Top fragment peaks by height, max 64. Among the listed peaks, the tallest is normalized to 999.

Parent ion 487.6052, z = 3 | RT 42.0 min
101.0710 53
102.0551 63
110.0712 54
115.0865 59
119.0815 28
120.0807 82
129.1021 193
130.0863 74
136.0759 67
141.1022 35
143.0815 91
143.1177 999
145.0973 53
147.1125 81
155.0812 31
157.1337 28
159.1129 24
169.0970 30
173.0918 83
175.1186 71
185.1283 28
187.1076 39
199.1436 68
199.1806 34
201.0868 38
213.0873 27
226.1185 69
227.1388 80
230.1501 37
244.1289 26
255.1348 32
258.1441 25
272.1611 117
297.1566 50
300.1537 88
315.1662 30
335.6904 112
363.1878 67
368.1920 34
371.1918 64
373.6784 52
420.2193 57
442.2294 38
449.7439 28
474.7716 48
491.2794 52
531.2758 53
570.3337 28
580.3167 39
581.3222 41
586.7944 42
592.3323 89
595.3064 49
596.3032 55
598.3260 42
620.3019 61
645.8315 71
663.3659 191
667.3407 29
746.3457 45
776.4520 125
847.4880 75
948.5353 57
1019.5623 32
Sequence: (cam)-LEAAATALATKSEK
Confidence: 0.55
Alternatives: LE(cam)AAATALATKSEK, probability 0.15
Precursor neutral mass: 1459.794 Da
Assignments (first sequence): 102.0551 = imm(E) | 115.0865 = int. AA-CO | 129.1021 = y1-H2O | 130.0863 = y1-NH3 | 143.0815 = int. AA | 143.1177 = a1 | 147.1125 = y1 | 157.1337 = int. AL-CO | 173.0918 = y3-H2O²⁺ | 185.1283 = int. AL | 201.0868 = int. EA | 226.1185 = int. AAT-H2O | 230.1501 = int. TK | 244.1289 = int. AAT | 258.1441 = y2-H2O | 272.1611 = a2 | 300.1537 = b2 | 315.1662 = int. AAAT | 363.1878 = y3 | 371.1918 = b3 | 442.2294 = b4 | 474.7716 = y9²⁺ | 491.2794 = y4 | 581.3222 = y12²⁺ | 592.3323 = y5 | 596.3032 = b6-H2O | 663.3659 = y6 | 667.3407 = b7-H2O | 776.4520 = y7 | 847.4880 = y8 | 948.5353 = y9 | 1019.5623 = y10

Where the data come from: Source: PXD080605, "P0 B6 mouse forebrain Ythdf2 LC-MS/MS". The biological source of the sample is Mus musculus. Sample details: strain: C57BL/6; material: forebrain; time: postnatal day 0; genotype: wild type; treatment: Ythdf2 antibody pull-down; extract: co-immunoprecipitation, in-gel digest. Protease: trypsin. Mass spectrometer: Q Exactive Plus. Fragmentation method: HCD.